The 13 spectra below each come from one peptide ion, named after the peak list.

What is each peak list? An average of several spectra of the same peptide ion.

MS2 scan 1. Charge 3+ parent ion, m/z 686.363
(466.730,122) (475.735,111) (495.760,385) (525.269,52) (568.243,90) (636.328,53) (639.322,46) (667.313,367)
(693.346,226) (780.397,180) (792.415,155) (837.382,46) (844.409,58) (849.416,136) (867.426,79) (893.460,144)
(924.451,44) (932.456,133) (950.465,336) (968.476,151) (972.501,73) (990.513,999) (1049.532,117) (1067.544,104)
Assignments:
b9-H2O 2+: 475.735
y9 2+: 495.760
b10-H2O 2+: 525.269
b5: 568.243
y5: 636.328
a6: 639.322
b6: 667.313
y6: 693.346
b7: 780.397
y7: 792.415
b8-H2O: 849.416
b8: 867.426
y8: 893.460
b9-H2O: 950.465
b9: 968.476
y9: 990.513
b10-H2O: 1049.532
b10: 1067.544
Best match: LHMGEVLSTVPTVGFNVEK
Match confidence: confident

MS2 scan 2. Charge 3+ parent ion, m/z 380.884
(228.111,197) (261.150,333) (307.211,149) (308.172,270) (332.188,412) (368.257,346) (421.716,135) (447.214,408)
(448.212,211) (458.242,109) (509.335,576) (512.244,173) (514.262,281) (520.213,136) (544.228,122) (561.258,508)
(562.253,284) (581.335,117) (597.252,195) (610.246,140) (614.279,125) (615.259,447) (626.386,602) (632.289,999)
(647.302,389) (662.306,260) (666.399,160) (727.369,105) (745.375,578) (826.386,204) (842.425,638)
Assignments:
y3: 261.150
y4: 332.188
y9 2+: 421.716
y5: 447.214
y5 iso1: 448.212
b5: 509.335
y6-NH3: 544.228
y6: 561.258
y6 iso1: 562.253
y7-H2O: 614.279
y7-NH3: 615.259
y7: 632.289
y8-H2O: 727.369
y8: 745.375
y9: 842.425
Best match: LGKPIANDAGGK
Match confidence: confident

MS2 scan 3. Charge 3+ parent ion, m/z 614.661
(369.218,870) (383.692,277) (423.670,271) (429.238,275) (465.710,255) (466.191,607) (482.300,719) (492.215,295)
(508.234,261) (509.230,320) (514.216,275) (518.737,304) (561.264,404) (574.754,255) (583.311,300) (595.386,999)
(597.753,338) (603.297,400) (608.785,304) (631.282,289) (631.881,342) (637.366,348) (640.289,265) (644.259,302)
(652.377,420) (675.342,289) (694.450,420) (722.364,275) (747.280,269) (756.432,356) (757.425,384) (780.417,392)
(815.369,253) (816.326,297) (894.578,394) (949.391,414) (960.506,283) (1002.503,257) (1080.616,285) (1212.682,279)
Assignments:
y3: 369.218
b10-NH3 2+: 466.191
y4: 482.300
b12 2+: 574.754
y5: 595.386
a7: 603.297
b7: 631.282
y6: 694.450
y15 2+: 780.417
b9-H2O: 815.369
b9-NH3: 816.326
y8: 894.578
y10: 1080.616
Best match: NPAGGPHMADLSVLLPPR
Match confidence: probable

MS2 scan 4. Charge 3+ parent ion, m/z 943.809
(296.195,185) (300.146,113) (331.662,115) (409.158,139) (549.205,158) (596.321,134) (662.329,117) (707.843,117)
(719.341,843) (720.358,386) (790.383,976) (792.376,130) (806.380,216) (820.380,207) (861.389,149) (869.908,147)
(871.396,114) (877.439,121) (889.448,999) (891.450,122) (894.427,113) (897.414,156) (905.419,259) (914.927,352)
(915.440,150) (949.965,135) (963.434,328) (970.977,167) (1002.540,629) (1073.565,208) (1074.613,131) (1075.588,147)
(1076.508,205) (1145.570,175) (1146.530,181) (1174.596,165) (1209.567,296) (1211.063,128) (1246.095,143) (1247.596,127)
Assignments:
y6 2+: 331.662
int(TM[+15.9949]YH): 549.205
y6: 662.329
y7: 719.341
y8: 790.383
b15-H2O 2+: 869.908
y9: 889.448
b16-H2O 2+: 905.419
b17 2+: 970.977
y10: 1002.540
y11: 1073.565
y21 2+: 1145.570
y12: 1174.596
y22 2+: 1209.567
Best match: LNLAQTM[+15.9949]YHFISGYTALVAGTEDGIK
Match confidence: probable

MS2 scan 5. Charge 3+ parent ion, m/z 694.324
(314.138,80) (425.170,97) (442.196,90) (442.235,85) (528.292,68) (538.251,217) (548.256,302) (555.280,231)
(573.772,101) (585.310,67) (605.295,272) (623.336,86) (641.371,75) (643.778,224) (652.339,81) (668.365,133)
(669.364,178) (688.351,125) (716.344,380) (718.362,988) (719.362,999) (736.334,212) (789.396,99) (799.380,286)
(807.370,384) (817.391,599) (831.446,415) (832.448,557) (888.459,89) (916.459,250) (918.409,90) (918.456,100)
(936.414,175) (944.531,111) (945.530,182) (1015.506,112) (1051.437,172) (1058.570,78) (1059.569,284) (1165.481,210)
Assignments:
y4: 442.235
b4: 548.256
y5: 605.295
a6: 688.351
b6: 716.344
y6: 736.334
a7: 789.396
b7-H2O: 799.380
y7: 807.370
b7: 817.391
a8: 888.459
b8: 916.459
y8-H2O: 918.409
y8: 936.414
y9: 1051.437
y10: 1165.481
Best match: MRPYPATVNDEAMYSHAK
Match confidence: confident

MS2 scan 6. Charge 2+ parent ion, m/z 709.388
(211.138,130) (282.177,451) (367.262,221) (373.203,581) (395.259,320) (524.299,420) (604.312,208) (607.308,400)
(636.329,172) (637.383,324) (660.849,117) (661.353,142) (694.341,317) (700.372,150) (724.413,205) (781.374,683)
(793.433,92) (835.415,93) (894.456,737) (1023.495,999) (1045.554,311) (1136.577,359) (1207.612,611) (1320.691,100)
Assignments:
b2: 211.138
b3: 282.177
a4: 367.262
y3: 373.203
b4: 395.259
b5: 524.299
y11 2+: 604.312
y5: 607.308
b12 2+: 636.329
b6: 637.383
y12 2+: 660.849
y12 2+ iso1: 661.353
y6: 694.341
precursor-H2O 2+: 700.372
b7: 724.413
y7: 781.374
b8-H2O: 793.433
y8: 894.456
y9: 1023.495
b10: 1045.554
y10: 1136.577
y11: 1207.612
y12: 1320.691
Best match: PLAIELSSPHPEK
Match confidence: confident

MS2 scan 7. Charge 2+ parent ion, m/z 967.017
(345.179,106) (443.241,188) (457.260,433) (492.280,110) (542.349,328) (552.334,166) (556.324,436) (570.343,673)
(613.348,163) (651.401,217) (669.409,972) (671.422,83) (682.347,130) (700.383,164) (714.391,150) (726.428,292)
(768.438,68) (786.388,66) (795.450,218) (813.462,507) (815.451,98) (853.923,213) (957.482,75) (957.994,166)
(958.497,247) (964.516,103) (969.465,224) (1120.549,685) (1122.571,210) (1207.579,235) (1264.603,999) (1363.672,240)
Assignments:
int(TELV): 443.241
b4: 457.260
a5: 542.349
b5-H2O: 552.334
b5: 570.343
b6-H2O: 651.401
b6: 669.409
b7: 726.428
b8-H2O: 795.450
b8: 813.462
y16 2+: 853.923
precursor-H2O 2+: 957.994
precursor-NH3 2+: 958.497
y10: 1120.549
y11: 1207.579
y12: 1264.603
y13: 1363.672
Best match: LITELVGSPDDTSLGFLR
Match confidence: probable

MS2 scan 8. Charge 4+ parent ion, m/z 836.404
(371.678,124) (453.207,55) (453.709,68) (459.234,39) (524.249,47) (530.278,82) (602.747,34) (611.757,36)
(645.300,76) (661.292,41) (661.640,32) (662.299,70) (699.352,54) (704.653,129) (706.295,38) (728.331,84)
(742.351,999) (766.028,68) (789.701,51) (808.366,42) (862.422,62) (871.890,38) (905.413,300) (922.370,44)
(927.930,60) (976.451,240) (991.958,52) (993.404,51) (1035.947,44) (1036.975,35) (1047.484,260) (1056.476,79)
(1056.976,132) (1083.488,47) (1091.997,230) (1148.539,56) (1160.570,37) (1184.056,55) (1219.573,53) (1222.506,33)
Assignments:
y6 2+: 371.678
y7 2+: 453.207
y9 2+: 524.249
y4: 530.278
y5: 645.300
b6: 706.295
y6: 742.351
y7: 905.413
b8: 922.370
b16 2+: 927.930
y8: 976.451
b17 2+: 991.958
b9: 993.404
y9: 1047.484
b18 2+: 1056.476
b18 2+ iso1: 1056.976
b19-NH3 2+: 1083.488
b19 2+: 1091.997
b20 2+: 1148.539
y10: 1160.570
b21 2+: 1184.056
b22 2+: 1219.573
b11: 1222.506
Best match: LPMFGC[+57.0215]TDATQVYKELQEAIAAYPDAFHR
Match confidence: confident

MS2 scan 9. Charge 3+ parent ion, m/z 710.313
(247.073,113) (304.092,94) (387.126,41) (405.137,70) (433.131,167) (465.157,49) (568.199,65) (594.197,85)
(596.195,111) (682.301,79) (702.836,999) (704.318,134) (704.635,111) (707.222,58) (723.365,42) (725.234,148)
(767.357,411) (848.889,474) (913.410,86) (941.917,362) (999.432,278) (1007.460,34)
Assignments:
b2: 247.073
b3: 304.092
a4: 405.137
b4: 433.131
int(DGEY): 465.157
a5: 568.199
b5: 596.195
y6: 682.301
y13 2+: 702.836
precursor-NH3 3+: 704.635
b6-H2O: 707.222
b6: 725.234
y14 2+: 767.357
y15 2+: 848.889
y16 2+: 913.410
y17 2+: 941.917
y18 2+: 999.432
y9: 1007.460
Best match: MDGEYEPSGRPLDGTDYAR
Match confidence: probable

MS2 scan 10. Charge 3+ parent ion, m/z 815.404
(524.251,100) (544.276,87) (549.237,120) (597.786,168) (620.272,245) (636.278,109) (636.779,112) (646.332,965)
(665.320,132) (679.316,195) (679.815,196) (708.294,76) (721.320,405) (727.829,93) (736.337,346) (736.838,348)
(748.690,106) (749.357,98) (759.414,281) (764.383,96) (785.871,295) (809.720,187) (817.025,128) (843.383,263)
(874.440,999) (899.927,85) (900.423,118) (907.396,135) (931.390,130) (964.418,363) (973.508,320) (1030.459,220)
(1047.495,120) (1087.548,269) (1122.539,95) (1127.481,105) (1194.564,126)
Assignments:
b10 2+: 524.251
y10 2+: 544.276
b11 2+: 597.786
y6: 646.332
b12 2+: 679.316
b12 2+ iso1: 679.815
int(PADFYN): 708.294
b13-NH3 2+: 727.829
b13 2+: 736.337
b13 2+ iso1: 736.838
y20 3+: 748.690
y7: 759.414
b7: 764.383
b14 2+: 785.871
precursor-NH3 3+: 809.720
b15 2+: 843.383
y8: 874.440
b16 2+: 899.927
b16 2+ iso1: 900.423
y9: 973.508
b10: 1047.495
y10: 1087.548
y20 2+: 1122.539
b11: 1194.564
Best match: LSPLSHEPADFYNVDIPLDSSK
Match confidence: probable

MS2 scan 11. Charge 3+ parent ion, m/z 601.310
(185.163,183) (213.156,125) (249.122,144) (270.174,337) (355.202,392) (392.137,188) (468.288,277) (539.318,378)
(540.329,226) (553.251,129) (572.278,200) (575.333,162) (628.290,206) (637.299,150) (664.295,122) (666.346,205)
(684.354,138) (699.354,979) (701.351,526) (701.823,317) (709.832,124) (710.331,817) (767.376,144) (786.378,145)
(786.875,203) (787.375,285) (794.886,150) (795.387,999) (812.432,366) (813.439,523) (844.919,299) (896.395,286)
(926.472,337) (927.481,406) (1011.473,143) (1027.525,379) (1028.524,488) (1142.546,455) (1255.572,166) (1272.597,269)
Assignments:
a2: 185.163
b2: 213.156
b3: 270.174
y3: 355.202
int(FED): 392.137
y4: 468.288
y5: 539.318
y5 iso1: 540.329
y10 2+: 572.278
y11-NH3 2+: 628.290
y6: 699.354
y12-H2O 2+: 701.351
y12-NH3 2+: 701.823
y12 2+: 710.331
y14-H2O 2+: 786.378
y14-NH3 2+: 786.875
y14-NH3 2+ iso1: 787.375
y14 2+: 795.387
y7: 812.432
y15 2+: 844.919
y8: 927.481
y9-NH3: 1011.473
y9: 1028.524
y11-NH3: 1255.572
y11: 1272.597
Best match: LVGLFEDTN[+0.9840]LC[+57.0215]AIHAK
Match confidence: confident

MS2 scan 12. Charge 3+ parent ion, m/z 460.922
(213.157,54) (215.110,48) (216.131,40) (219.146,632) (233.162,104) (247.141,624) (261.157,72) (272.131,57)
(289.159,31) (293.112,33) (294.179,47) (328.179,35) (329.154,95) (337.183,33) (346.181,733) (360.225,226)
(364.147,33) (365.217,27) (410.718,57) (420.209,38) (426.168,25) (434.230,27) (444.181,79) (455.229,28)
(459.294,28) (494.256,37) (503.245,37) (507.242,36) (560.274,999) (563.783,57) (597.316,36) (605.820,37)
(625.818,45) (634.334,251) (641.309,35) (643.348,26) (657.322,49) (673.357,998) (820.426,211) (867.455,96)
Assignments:
y2: 294.179
y3: 365.217
y7 2+: 434.230
y4: 494.256
y10-NH3 2+: 597.316
y10 2+: 605.820
y11-NH3 2+: 625.818
y11 2+: 634.334
y5: 657.322
y7: 867.455
Best match: LGQSKPIYEAFK
Match confidence: probable

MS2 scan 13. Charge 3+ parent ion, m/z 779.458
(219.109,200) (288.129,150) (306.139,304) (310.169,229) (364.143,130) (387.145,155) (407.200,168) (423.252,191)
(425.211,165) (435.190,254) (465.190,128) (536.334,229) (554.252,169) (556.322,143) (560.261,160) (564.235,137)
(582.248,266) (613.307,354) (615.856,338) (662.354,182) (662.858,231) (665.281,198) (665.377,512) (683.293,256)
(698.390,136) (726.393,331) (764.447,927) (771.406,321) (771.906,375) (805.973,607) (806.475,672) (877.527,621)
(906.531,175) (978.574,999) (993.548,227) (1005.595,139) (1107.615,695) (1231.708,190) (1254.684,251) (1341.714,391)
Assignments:
b6: 613.307
y11 2+: 615.856
a7: 698.390
b7: 726.393
y15 2+: 805.973
y15 2+ iso1: 806.475
y8: 906.531
b10: 993.548
y9: 1005.595
Best match: LIGEEAIPAVLPQVVELLAHPK
Match confidence: probable

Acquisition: The sample material stems from Zea mays. Precursors were fragmented using CID.